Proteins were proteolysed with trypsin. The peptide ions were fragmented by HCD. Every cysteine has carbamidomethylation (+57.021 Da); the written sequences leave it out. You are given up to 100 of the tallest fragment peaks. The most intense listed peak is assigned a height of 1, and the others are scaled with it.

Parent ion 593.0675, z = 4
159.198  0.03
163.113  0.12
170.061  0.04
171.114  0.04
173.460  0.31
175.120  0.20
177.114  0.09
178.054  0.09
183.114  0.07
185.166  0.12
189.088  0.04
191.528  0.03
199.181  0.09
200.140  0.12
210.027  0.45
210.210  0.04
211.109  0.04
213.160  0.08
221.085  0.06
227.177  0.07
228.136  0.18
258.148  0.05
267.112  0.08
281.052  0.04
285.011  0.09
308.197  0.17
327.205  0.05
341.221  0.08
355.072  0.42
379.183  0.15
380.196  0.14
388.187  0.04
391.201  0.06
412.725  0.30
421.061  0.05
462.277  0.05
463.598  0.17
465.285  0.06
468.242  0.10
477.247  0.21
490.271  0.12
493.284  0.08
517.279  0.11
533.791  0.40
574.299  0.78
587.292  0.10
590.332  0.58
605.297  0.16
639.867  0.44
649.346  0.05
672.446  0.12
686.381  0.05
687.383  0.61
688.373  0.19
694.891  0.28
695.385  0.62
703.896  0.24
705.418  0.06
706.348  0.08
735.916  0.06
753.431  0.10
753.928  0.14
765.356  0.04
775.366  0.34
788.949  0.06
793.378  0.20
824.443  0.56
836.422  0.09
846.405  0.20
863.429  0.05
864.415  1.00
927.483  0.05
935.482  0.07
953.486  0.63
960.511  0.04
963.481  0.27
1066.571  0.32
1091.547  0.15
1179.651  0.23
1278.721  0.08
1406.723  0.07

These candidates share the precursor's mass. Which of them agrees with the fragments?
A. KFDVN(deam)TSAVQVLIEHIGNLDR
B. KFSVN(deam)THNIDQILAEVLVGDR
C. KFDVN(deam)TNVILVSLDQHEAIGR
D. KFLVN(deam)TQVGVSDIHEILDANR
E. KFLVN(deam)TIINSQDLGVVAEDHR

A - KFDVN(deam)TSAVQVLIEHIGNLDR. Matches (b and y ions) = 25 for A, 2 for B, 5 for C, 1 for D and 1 for E.

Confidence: confident, 99%
Fragment assignments: 171.114 [internal AV], 175.120 [y1], 185.166 [internal VL-CO], 189.088 [internal TS], 199.181 [internal LI-CO], 200.140 [internal VQ-CO], 213.160 [internal VL], 227.177 [internal LI], 228.136 [internal VQ], 258.148 [internal SAV], 267.112 [internal EH], 327.205 [internal VQV], 341.221 [internal QVL], 380.196 [internal IEH], 388.187 [b7-H2O^2+], 391.201 [b3], 412.725 [y7^2+], 462.277 [a4], 468.242 [y8-H2O^2+], 477.247 [y8^2+], 490.271 [b4], 493.284 [internal LIEH], 517.279 [y4], 533.791 [y9^2+], 574.299 [y5], 587.292 [b5-H2O], 590.332 [y10^2+], 605.297 [b5], 639.867 [y11^2+], 687.383 [y6], 694.891 [y12-H2O^2+], 695.385 [y12-NH3^2+], 703.896 [y12^2+], 706.348 [b6], 753.431 [y13^2+], 753.928 [y13^2+ M+1], 775.366 [b7-H2O], 788.949 [y14^2+], 793.378 [b7], 824.443 [y7], 836.422 [a8], 846.405 [b8-H2O], 864.415 [b8], 935.482 [y8-H2O], 953.486 [y8], 963.481 [b9], 1066.571 [y9], 1091.547 [b10], 1179.651 [y10], 1278.721 [y11]